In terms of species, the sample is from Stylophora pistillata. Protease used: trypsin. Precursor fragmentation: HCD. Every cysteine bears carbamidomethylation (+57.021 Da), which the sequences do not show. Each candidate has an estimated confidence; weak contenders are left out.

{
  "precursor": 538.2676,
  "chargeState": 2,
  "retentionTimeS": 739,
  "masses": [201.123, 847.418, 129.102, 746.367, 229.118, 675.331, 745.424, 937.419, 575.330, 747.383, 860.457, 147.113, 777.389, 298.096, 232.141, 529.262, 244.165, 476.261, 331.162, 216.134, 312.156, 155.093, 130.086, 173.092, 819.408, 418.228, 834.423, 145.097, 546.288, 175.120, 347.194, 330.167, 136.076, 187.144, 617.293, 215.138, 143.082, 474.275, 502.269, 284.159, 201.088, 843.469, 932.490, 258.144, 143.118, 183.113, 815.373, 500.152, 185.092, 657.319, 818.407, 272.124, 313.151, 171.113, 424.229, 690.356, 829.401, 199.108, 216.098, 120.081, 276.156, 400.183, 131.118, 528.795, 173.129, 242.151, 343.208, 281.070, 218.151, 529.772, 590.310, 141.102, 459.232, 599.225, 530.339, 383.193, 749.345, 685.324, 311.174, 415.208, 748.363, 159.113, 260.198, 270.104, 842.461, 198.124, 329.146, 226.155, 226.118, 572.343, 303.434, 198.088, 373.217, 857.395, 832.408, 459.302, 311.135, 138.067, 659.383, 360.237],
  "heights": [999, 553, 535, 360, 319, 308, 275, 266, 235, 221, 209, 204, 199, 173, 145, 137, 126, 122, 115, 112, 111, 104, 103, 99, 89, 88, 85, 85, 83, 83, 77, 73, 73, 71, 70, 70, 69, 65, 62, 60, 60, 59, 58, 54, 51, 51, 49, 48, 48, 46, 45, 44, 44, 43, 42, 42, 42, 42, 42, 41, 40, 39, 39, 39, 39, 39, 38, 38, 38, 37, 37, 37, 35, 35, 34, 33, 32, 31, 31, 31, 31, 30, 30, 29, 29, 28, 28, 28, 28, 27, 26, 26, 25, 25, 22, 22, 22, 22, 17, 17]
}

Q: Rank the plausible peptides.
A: DLTAEQAAEK
Estimated probability: 99%

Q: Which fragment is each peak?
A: a_2 = 201.123 | y_8 = 847.418 | y_1-18 = 129.102 | y_7 = 746.367 | b_2 = 229.118 | y_6 = 675.331 | y_1 = 147.113 | precursor-18^2 = 529.262 | b_3-18 = 312.156 | y_1-17 = 130.086 | y_4 = 418.228 | y_5 = 546.288 | y_3 = 347.194 | b_3 = 330.167 | y_2-18 = 258.144 | y_6-18 = 657.319 | int(AAE) = 272.124 | y_8-18 = 829.401 | y_2 = 276.156 | int(AEQA) = 400.183 | b_4-18 = 383.193 | y_8-18^2 = 415.208 | int(AEQ) = 329.146 | int(AEQ-18) = 311.135

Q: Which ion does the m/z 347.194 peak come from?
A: Peak at m/z 347.194, assigned y_3: the last 3 residues (AEK), charge 1+.

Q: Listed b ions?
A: b2 and b3.

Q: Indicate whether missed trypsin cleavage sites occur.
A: It has none.

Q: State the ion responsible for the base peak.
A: The peak at m/z 201.123 comes from a_2, that is, the first 2 residues (DL), charge 1+, minus CO.